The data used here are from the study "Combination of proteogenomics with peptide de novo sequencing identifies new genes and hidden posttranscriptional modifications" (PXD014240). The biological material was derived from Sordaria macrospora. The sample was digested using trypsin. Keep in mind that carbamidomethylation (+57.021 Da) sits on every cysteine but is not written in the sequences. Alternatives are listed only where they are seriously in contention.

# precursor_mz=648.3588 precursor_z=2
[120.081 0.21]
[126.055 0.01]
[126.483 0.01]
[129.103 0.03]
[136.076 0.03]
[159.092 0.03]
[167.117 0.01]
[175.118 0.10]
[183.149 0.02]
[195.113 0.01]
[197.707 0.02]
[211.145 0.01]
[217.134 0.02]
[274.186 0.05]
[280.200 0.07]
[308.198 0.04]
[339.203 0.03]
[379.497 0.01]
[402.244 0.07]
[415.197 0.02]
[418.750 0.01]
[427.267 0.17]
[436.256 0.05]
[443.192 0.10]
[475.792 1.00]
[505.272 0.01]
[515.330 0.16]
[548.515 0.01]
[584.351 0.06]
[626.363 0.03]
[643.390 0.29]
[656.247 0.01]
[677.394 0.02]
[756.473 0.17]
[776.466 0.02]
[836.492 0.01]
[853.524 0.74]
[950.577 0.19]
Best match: [Gln->pyro-Glu]-QSFPPLQLQVR, 99%
Modifications: cyclisation to pyroglutamate on the N-terminus
Molecular formula: C60H94N16O16
Calculated mass: 1294.7034 Da
Precursor mass error: -0.2 ppm
Matched intensity: 91%
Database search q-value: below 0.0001
Taxon: Sordaria macrospora
Observed mass: 1294.703 Da
Identified fragments: y1 175.118; y2 274.186; y3 402.244; y4 515.330; y5 643.390; y6 756.473; y7 853.524; y7^2 427.267; y8 950.577; y8^2 475.792; b4 443.192; y5-17 626.363; y7-17 836.492; y7-17^2 418.750; a4 415.197; internal PP-28 167.117; internal PL-28 183.149; internal PP 195.113; internal PL 211.145; internal PPL 308.198; internal PLQ 339.203; internal PPLQ 436.256; internal PPLQLQ 677.394; imm(F) 120.081